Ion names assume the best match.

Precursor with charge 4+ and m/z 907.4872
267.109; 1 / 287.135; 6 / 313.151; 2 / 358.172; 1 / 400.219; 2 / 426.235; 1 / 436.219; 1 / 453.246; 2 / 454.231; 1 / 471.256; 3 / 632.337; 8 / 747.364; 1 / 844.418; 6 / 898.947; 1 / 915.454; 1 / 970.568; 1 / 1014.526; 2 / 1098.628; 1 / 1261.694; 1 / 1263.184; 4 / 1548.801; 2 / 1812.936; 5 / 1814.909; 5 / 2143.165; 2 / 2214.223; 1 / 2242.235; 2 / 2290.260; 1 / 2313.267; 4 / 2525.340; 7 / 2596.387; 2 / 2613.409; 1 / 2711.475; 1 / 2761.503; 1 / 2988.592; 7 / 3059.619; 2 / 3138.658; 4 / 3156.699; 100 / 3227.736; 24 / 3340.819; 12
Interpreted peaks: y6 (632.337) | y7 +N[+0.9840] (747.364) | y8 +P (844.418) | y9 +A (915.454) | y10 +V (1014.526) | y24 (2290.260) | y31 (2988.592) | y32 +A (3059.619) | y33 +P (3156.699) | y34 +A (3227.736) | y35 +L (3340.819) | b3 +TGQ (287.135) | b4 +L (400.219) | b5 +A (471.256) | b28 (2613.409) | y33-H2O (3138.658) | b5-H2O (453.246) | b5-NH3 (454.231) | b28-NH3 (2596.387)
Interpretation: TGQLAPAPETGTGRPGGSVRPVVTGLGVVAPN[+0.9840]GLGTER (90%)
Chemical formula: C155H260N48O52; Error: +0.6 ppm; Protein match: Actinorhodin polyketide putative beta-ketoacyl synthase 2 (SRIMR7_02400, A0ABY3YSM7); Taxon: Streptomyces rimosus; Residues the ladder does not order: T1-Q3, P8-R14, P15-V28, G33-R38

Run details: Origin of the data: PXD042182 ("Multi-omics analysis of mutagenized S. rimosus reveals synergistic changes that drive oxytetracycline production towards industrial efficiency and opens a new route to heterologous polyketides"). Organism(s): Streptomyces rimosus subsp. rimosus. Recorded for this sample: material: cells. Enzyme used for proteolysis: trypsin. The instrument in this experiment was Q Exactive HF. The peak lists were processed by MaxQuant, which moves fragments of known charge to their 1+ m/z.